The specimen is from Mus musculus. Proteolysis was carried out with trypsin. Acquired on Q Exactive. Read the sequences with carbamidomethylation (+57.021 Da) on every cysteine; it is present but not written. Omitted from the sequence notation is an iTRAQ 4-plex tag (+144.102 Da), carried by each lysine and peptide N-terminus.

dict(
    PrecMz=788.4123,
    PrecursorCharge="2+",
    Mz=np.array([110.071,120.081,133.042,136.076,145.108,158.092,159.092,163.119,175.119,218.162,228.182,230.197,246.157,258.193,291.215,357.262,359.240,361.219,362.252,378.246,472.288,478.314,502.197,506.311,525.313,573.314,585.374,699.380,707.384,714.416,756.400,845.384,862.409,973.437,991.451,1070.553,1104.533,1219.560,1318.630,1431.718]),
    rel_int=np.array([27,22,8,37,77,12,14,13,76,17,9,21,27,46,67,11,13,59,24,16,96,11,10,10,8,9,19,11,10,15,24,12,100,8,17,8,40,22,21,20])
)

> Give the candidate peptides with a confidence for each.
LVDLEPGTMDSVR [99%]

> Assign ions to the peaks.
y1 +R at 175.119, y3 +SV at 361.219, y8 at 862.409, y9 +E at 991.451, y10 +L at 1104.533, y11 +D at 1219.560, y12 +V at 1318.630, b1 +L at 258.193, b2 +V at 357.262, b3 +D at 472.288, b4 +L at 585.374, b5 +E at 714.416, y1-17 at 158.092, y8-17 at 845.384, y9-18 at 973.437, a1 at 230.197, internal-PGTMD at 502.197, tag ion at 145.108

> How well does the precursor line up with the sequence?
+0.3 ppm, based on a calculated m/z of 788.4121.